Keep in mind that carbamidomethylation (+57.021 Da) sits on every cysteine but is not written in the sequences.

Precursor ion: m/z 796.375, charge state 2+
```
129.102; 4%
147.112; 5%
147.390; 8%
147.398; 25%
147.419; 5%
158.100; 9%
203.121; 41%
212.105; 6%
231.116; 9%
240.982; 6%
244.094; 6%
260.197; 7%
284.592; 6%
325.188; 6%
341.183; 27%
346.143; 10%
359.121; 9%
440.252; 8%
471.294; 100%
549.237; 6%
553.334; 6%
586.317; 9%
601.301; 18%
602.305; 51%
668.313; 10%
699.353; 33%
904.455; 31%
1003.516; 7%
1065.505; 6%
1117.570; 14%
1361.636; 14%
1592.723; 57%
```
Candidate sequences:
#1 MVDENVNGFDPNIK | 99%
Molecular formula: C68H106N18O24S | Theoretical neutral mass: 1590.7348 Da | Explained intensity: 50% | Bond coverage: 9 of 13 | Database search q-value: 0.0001 | Observed mass: 1590.735 Da | Stretches of unproven order: M1-V2, N7-F9, P11-N12
Peak assignments: 471.29 = y4, 203.12 = a2, 904.46 = y8, 1117.57 = y10, 1361.64 = y12, 346.14 = b3, 586.32 = y5, 359.12 = DEN internal, 231.12 = b2, 260.20 = y2, 1003.52 = y9, 212.11 = PN internal, 325.19 = PNI internal, 244.09 = EN internal, 147.11 = y1, 129.10 = y1-H2O

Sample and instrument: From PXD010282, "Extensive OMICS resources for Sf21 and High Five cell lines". Species in the dataset: Spodoptera frugiperda and Trichoplusia ni. Sample details: strain: High Five; material: cells; extract: tryptic peptides, high pH reversed-phase prefractionated; method: MaxQuant Andromeda peak list, HCD FTMS. Proteins were proteolysed with trypsin. These are deconvoluted peaks, so an ion of higher charge, the precursor included, can appear at its 1+ m/z.